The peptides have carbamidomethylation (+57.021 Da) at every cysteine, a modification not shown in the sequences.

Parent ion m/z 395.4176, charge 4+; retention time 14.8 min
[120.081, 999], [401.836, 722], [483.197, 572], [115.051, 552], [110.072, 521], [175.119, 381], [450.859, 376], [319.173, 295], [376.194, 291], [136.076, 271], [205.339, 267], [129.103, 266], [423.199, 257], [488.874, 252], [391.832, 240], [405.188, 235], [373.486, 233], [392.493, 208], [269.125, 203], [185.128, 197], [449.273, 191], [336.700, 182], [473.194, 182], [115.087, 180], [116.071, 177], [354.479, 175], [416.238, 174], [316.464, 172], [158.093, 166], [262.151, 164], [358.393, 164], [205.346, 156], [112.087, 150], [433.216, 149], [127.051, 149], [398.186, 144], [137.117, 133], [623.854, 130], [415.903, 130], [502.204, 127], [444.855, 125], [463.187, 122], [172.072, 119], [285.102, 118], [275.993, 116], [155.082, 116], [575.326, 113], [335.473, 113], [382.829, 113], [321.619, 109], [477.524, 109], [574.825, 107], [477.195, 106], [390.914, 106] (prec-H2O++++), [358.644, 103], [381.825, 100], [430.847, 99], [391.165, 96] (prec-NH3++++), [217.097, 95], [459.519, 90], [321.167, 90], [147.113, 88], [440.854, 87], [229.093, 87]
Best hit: MASGGGGGNTGAGGGPGM(+15.99)GL
Conf.: 0.45
Other contenders: M(+15.99)ASGGGGGNTGAGGGPGMGL, 0.15
Too few site-determining ions to place the modification firmly.
Neutral mass: 1577.641 Da

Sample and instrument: Taxonomy: Homo sapiens. The sample: strain: HEK293; material: cells; method: SILAC labelling; fraction: 12. Fragmentation method: HCD.